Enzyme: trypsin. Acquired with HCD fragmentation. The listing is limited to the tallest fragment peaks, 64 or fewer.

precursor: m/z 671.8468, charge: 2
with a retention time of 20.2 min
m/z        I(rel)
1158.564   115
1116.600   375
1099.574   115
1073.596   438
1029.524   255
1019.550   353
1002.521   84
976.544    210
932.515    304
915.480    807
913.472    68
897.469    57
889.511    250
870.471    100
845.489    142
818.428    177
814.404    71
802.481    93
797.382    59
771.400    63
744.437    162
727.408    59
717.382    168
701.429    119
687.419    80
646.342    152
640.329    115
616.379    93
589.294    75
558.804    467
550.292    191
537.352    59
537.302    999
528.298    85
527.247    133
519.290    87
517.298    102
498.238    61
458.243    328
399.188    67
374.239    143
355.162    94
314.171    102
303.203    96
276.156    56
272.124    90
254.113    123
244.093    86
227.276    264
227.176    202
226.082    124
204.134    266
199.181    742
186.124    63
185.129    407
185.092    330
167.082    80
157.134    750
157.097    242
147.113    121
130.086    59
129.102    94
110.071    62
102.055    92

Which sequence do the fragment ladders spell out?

Precursor at m/z 671.8468 and 2+, hence neutral mass 1341.679 Da.

y ions, from the C-terminus, starting at water plus a proton (19.018):
y1 147.113: +128.095 = K
y2 276.156: +129.043 = E
y4 517.298: +241.142 = a gap, perhaps L/I + Q
y5 646.342: +129.044 = E
y6 717.382: +71.040 = A
y7 818.428: +101.046 = T
y8 915.480: +97.052 = P
y9 1029.524: +114.044 = N
y10 1158.564: +129.040 = E
The last y ion falls 184.12 short of MH+, which corresponds to a gap, perhaps A + L/I

The b-ion series, read from the N-terminus, with a start of 1.007 (one proton):
b2 185.129: +184.122 = a gap, perhaps A + L/I
b3 314.171: +129.042 = E

Partial sequence: (184.122 Da)ENPTAE(241.142 Da)EK.

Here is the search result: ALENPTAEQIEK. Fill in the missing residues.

184.122 = AL (calculated 184.121)
241.142 = QI (calculated 241.143)
Its calculated mass is 1341.678 Da, and the precursor gives 1341.679.

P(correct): 0.99
Identified fragments: 102.055 [E immonium], 129.102 [y1-H2O+], 130.086 [y1-NH3+], 147.113 [y1+], 157.134 [a2+], 185.129 [b2+], 276.156 [y2+], 314.171 [b3+], 399.188 [PTAE internal], 458.243 [y8++], 517.298 [y4+], 527.247 [PTAEQ internal], 640.329 [PTAEQI internal], 646.342 [y5+], 717.382 [y6+], 818.428 [y7+], 897.469 [y8-H2O+], 915.480 [y8+], 1029.524 [y9+], 1158.564 [y10+]